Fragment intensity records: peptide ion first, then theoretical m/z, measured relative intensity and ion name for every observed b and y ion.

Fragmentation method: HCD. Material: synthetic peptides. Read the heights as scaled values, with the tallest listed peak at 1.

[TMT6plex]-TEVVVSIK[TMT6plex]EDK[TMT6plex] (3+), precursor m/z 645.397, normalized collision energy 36
- m/z = 331.218; relInt = 0.25; annotation = b1
- m/z = 376.276; relInt = 1.00; annotation = y1
- m/z = 460.260; relInt = 0.55; annotation = b2
- m/z = 489.305; relInt = 0.21; annotation = y4++
- m/z = 491.303; relInt = 0.25; annotation = y2
- m/z = 545.847; relInt = 0.17; annotation = y5++
- m/z = 559.329; relInt = 0.50; annotation = b3
- m/z = 589.363; relInt = 0.40; annotation = y6++
- m/z = 620.345; relInt = 0.32; annotation = y3
- m/z = 638.897; relInt = 0.30; annotation = y7++
- m/z = 657.924; relInt = 0.23; annotation = b8++
- m/z = 658.397; relInt = 0.60; annotation = b4
- m/z = 688.432; relInt = 0.37; annotation = y8++
- m/z = 722.445; relInt = 0.20; annotation = b9++
- m/z = 737.966; relInt = 0.33; annotation = y9++
- m/z = 757.466; relInt = 0.35; annotation = b5
- m/z = 779.958; relInt = 0.75; annotation = b10++
- m/z = 802.487; relInt = 0.36; annotation = y10++
- m/z = 844.498; relInt = 0.24; annotation = b6
- m/z = 957.582; relInt = 0.05; annotation = b7
- m/z = 977.603; relInt = 0.18; annotation = y4
- m/z = 1090.687; relInt = 0.06; annotation = y5
- m/z = 1177.719; relInt = 0.22; annotation = y6
- m/z = 1276.788; relInt = 0.14; annotation = y7
- m/z = 1375.856; relInt = 0.06; annotation = y8

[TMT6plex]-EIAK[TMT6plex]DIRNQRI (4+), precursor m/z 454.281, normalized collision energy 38
- m/z = 343.706; relInt = 0.95; annotation = y5++
- m/z = 359.213; relInt = 0.06; annotation = b1
- m/z = 400.248; relInt = 0.73; annotation = y6++
- m/z = 416.262; relInt = 0.01; annotation = y3
- m/z = 450.800; relInt = 0.05; annotation = b4++
- m/z = 508.313; relInt = 1.00; annotation = b5++
- m/z = 509.640; relInt = 0.02; annotation = b9+++
- m/z = 530.305; relInt = 0.06; annotation = y4
- m/z = 543.334; relInt = 0.02; annotation = b3
- m/z = 564.855; relInt = 0.01; annotation = b6++

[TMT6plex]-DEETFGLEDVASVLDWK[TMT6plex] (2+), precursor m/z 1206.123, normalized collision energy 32
- m/z = 345.197; relInt = 0.18; annotation = b1
- m/z = 376.276; relInt = 0.32; annotation = y1
- m/z = 474.240; relInt = 0.14; annotation = b2
- m/z = 562.355; relInt = 1.00; annotation = y2
- m/z = 603.282; relInt = 0.23; annotation = b3
- m/z = 677.382; relInt = 0.21; annotation = y3
- m/z = 704.330; relInt = 0.21; annotation = b4
- m/z = 790.466; relInt = 0.17; annotation = y4
- m/z = 851.398; relInt = 0.18; annotation = b5
- m/z = 889.534; relInt = 0.10; annotation = y5
- m/z = 908.420; relInt = 0.17; annotation = b6
- m/z = 976.567; relInt = 0.15; annotation = y6
- m/z = 1021.504; relInt = 0.11; annotation = b7
- m/z = 1047.604; relInt = 0.11; annotation = y7
- m/z = 1146.672; relInt = 0.13; annotation = y8
- m/z = 1150.547; relInt = 0.13; annotation = b8
- m/z = 1261.699; relInt = 0.07; annotation = y9
- m/z = 1265.573; relInt = 0.21; annotation = b9
- m/z = 1364.642; relInt = 0.06; annotation = b10
- m/z = 1390.742; relInt = 0.06; annotation = y10
- m/z = 1435.679; relInt = 0.07; annotation = b11
- m/z = 1522.711; relInt = 0.03; annotation = b12
- m/z = 1560.847; relInt = 0.03; annotation = y12
- m/z = 1707.916; relInt = 0.02; annotation = y13

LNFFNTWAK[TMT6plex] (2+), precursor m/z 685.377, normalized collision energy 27
- m/z = 228.134; relInt = 0.57; annotation = b2
- m/z = 375.203; relInt = 0.56; annotation = b3
- m/z = 376.276; relInt = 0.56; annotation = y1
- m/z = 447.313; relInt = 1.00; annotation = y2
- m/z = 522.271; relInt = 0.08; annotation = b4
- m/z = 571.813; relInt = 0.12; annotation = y7++
- m/z = 633.392; relInt = 0.80; annotation = y3
- m/z = 734.440; relInt = 0.53; annotation = y4
- m/z = 737.362; relInt = 0.07; annotation = b6
- m/z = 848.483; relInt = 0.54; annotation = y5
- m/z = 995.551; relInt = 0.31; annotation = y6
- m/z = 1142.620; relInt = 0.08; annotation = y7

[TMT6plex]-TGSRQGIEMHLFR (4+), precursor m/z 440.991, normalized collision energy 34
- m/z = 175.119; relInt = 0.47; annotation = y1
- m/z = 286.669; relInt = 0.24; annotation = y4++
- m/z = 316.190; relInt = 0.07; annotation = b4++
- m/z = 322.187; relInt = 0.27; annotation = y2
- m/z = 331.218; relInt = 0.03; annotation = b1
- m/z = 352.189; relInt = 0.04; annotation = y5++
- m/z = 380.219; relInt = 0.06; annotation = b5++
- m/z = 388.239; relInt = 0.05; annotation = b2
- m/z = 408.730; relInt = 0.24; annotation = b6++
- m/z = 435.271; relInt = 0.60; annotation = y3
- m/z = 465.272; relInt = 0.20; annotation = b7++
- m/z = 475.271; relInt = 0.04; annotation = b3
- m/z = 529.793; relInt = 1.00; annotation = b8++
- m/z = 572.330; relInt = 0.27; annotation = y4
- m/z = 595.313; relInt = 0.29; annotation = b9++
- m/z = 663.843; relInt = 0.05; annotation = b10++
- m/z = 703.371; relInt = 0.07; annotation = y5
- m/z = 715.870; relInt = 0.04; annotation = y12++
- m/z = 816.453; relInt = 0.02; annotation = b6
- m/z = 832.413; relInt = 0.06; annotation = y6
- m/z = 929.537; relInt = 0.03; annotation = b7
- m/z = 1058.579; relInt = 0.07; annotation = b8

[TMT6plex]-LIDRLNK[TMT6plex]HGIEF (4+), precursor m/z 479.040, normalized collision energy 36
- m/z = 166.086; relInt = 0.22; annotation = y1
- m/z = 295.129; relInt = 0.01; annotation = y2
- m/z = 343.254; relInt = 0.03; annotation = b1
- m/z = 364.237; relInt = 0.02; annotation = b4++
- m/z = 437.955; relInt = 0.41; annotation = b7+++
- m/z = 477.800; relInt = 0.02; annotation = b6++
- m/z = 483.642; relInt = 0.24; annotation = b8+++
- m/z = 502.649; relInt = 1.00; annotation = b9+++
- m/z = 540.343; relInt = 0.17; annotation = b10+++
- m/z = 571.365; relInt = 0.05; annotation = b3
- m/z = 583.358; relInt = 0.19; annotation = b11+++
- m/z = 753.469; relInt = 0.02; annotation = b9++

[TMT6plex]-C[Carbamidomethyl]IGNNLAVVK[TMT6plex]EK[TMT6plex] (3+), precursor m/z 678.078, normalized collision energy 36
- m/z = 376.276; relInt = 0.92; annotation = y1
- m/z = 390.201; relInt = 0.80; annotation = b1
- m/z = 431.792; relInt = 0.19; annotation = y3++
- m/z = 481.326; relInt = 0.32; annotation = y4++
- m/z = 503.285; relInt = 0.37; annotation = b2
- m/z = 505.318; relInt = 0.50; annotation = y2
- m/z = 530.860; relInt = 0.33; annotation = y5++
- m/z = 566.379; relInt = 0.28; annotation = y6++
- m/z = 622.921; relInt = 0.12; annotation = y7++
- m/z = 674.349; relInt = 0.32; annotation = b4
- m/z = 679.942; relInt = 0.19; annotation = y8++
- m/z = 736.964; relInt = 0.09; annotation = y9++
- m/z = 764.458; relInt = 0.29; annotation = b10++
- m/z = 765.474; relInt = 0.65; annotation = y10++
- m/z = 788.392; relInt = 1.00; annotation = b5
- m/z = 822.016; relInt = 0.39; annotation = y11++
- m/z = 828.979; relInt = 0.30; annotation = b11++
- m/z = 862.576; relInt = 0.57; annotation = y3
- m/z = 901.476; relInt = 0.40; annotation = b6
- m/z = 961.645; relInt = 0.75; annotation = y4
- m/z = 972.513; relInt = 0.63; annotation = b7
- m/z = 1060.713; relInt = 0.38; annotation = y5
- m/z = 1071.582; relInt = 0.44; annotation = b8
- m/z = 1131.750; relInt = 0.38; annotation = y6
- m/z = 1170.650; relInt = 0.21; annotation = b9
- m/z = 1244.834; relInt = 0.10; annotation = y7

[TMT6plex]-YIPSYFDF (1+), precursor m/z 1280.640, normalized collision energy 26
- m/z = 393.234; relInt = 0.33; annotation = b1
- m/z = 506.318; relInt = 1.00; annotation = b2
- m/z = 591.245; relInt = 0.02; annotation = y4
- m/z = 690.402; relInt = 0.10; annotation = b4
- m/z = 775.330; relInt = 0.30; annotation = y6
- m/z = 853.466; relInt = 0.18; annotation = b5
- m/z = 888.414; relInt = 0.13; annotation = y7
- m/z = 1000.534; relInt = 0.17; annotation = b6
- m/z = 1115.561; relInt = 0.40; annotation = b7

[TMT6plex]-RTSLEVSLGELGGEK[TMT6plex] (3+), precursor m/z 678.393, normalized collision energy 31
- m/z = 244.163; relInt = 0.02; annotation = b2++
- m/z = 287.679; relInt = 0.02; annotation = b3++
- m/z = 310.184; relInt = 0.02; annotation = y4++
- m/z = 344.221; relInt = 0.01; annotation = b4++
- m/z = 366.726; relInt = 0.01; annotation = y5++
- m/z = 376.276; relInt = 0.39; annotation = y1
- m/z = 386.271; relInt = 0.02; annotation = b1
- m/z = 408.742; relInt = 0.39; annotation = b5++
- m/z = 458.277; relInt = 0.17; annotation = b6++
- m/z = 501.793; relInt = 0.38; annotation = b7++
- m/z = 505.318; relInt = 0.11; annotation = y2
- m/z = 558.335; relInt = 0.11; annotation = b8++
- m/z = 562.340; relInt = 0.28; annotation = y3
- m/z = 574.351; relInt = 0.01; annotation = b3
- m/z = 586.845; relInt = 0.27; annotation = b9++
- m/z = 619.361; relInt = 1.00; annotation = y4
- m/z = 651.367; relInt = 0.28; annotation = b10++
- m/z = 687.435; relInt = 0.03; annotation = b4